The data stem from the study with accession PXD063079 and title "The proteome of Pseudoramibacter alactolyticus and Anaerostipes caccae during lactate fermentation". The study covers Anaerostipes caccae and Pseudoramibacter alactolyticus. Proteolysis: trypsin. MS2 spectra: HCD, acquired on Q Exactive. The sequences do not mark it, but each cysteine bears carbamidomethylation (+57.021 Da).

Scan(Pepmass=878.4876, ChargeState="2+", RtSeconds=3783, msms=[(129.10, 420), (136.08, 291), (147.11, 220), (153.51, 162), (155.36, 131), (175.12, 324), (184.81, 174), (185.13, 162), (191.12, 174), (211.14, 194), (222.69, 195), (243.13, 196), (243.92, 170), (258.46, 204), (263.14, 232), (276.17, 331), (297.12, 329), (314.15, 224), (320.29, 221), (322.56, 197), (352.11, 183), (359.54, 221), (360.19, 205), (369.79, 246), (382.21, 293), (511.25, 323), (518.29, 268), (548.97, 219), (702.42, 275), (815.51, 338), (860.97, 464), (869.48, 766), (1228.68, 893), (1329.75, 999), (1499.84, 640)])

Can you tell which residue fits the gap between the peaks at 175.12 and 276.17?
Measured gap 101.05 versus residue mass 101.05: a match to threonine (T).

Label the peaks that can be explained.
175.12 y1; 185.13 internal-LA; 243.13 internal-LE; 276.17 y2; 297.12 b3-NH3; 314.15 b3; 511.25 b5-NH3; 518.29 y4; 702.42 y6; 815.51 y7; 869.48 precursor-H2O++; 1228.68 y11; 1329.75 y12; 1499.84 y14

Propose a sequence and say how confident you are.
QQGITGENLLALLETR
Estimated confidence: confident